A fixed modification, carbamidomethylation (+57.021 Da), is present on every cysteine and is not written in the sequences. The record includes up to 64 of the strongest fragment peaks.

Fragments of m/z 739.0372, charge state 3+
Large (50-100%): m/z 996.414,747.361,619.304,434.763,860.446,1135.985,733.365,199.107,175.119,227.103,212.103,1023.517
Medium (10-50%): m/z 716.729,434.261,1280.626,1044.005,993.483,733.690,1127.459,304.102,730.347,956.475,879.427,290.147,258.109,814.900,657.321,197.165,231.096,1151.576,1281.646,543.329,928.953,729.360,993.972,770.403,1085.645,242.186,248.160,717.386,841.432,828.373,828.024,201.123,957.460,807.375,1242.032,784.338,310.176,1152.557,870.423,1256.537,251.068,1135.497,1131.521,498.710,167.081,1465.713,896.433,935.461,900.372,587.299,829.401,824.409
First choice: KTEVEYGKEQYLQSIEDR
Confidence: almost certain
Runners-up: none found
Modified residues: none
Error: +4.2 ppm
Intensity explained: 38%
Backbone bonds with an ion: 15 of 17
Fragment annotation: y6 (747.361); y5 (619.304); y7 (860.446); y12++ (733.365); y1 (175.119); y8 (1023.517); y10 (1280.626); y17++ (1044.005); y16++ (993.483); y6-NH3 (730.347); y14++ (879.427); y2 (290.147); y13++ (814.900); y9 (1151.576); y15++ (928.953); y6-H2O (729.360); b7 (807.375); y14-H2O++ (870.423); y12 (1465.713); b5 (587.299)

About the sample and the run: Sampled organism(s): Pocillopora acuta. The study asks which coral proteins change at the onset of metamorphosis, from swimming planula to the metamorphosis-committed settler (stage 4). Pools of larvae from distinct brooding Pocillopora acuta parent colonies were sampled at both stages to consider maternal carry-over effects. Sample conditions: material: whole larvae (pool of 10); time: planula larva. Protease: trypsin. Data were collected with HCD fragmentation on Q Exactive HF.